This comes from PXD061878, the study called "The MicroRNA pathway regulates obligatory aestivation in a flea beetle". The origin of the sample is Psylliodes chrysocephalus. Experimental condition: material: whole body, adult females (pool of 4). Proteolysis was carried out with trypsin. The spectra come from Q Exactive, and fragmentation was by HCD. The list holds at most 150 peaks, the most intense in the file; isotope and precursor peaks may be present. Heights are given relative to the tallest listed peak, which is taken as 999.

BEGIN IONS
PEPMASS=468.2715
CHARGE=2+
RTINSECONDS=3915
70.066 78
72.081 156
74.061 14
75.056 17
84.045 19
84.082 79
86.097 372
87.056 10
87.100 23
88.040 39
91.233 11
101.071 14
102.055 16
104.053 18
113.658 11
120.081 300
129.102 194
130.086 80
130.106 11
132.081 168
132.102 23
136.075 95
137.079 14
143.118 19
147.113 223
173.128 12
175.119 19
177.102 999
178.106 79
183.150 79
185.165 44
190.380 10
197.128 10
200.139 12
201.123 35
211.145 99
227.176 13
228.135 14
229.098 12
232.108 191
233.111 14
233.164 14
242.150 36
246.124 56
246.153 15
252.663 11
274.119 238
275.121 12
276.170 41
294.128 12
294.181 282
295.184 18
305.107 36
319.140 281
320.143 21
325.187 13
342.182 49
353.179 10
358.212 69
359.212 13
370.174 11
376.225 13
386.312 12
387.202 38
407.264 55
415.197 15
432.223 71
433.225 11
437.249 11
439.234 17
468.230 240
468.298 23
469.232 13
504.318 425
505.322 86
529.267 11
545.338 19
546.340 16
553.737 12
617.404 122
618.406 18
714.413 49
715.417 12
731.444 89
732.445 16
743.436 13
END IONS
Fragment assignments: y1 (147.113) | y2 (294.181) | y3 (407.264) | y4 (504.318) | y4²⁺ (252.663) | y5 (617.404) | y6 (731.444) | b2 (319.140) | b3 (432.223) | y1-H2O (129.102) | y1-NH3 (130.086) | y2-H2O (276.170) | y6-NH3 (714.413) | b3-NH3 (415.197) | a1 (177.102) | internal IP-CO (183.150) | internal NI-CO (200.139) | internal IP (211.145) | internal NI (228.135) | internal NIP (325.187) | internal PIF (358.212) | imm. P (70.066) | imm. K-NH3 (84.082) | imm. L/I (86.097) | imm. N (87.056) | imm. F (120.081) | imm. L/I+i (87.100) | y1-H2O+i (130.106) | a1+i (178.106) | y2+i (295.184) | b2+i (320.143) | internal PIF+i (359.212) | b3+i (433.225) | y4+i (505.322) | y5+i (618.406) | y6-NH3+i (715.417) | y6+i (732.445)
Plausible peptides:
- [Carbamidomethyl]-FNIPIFK - strong, 85%
Formula: C47H70N10O10; Cleavages seen: 6 of 6; Neutral mass: 934.528 Da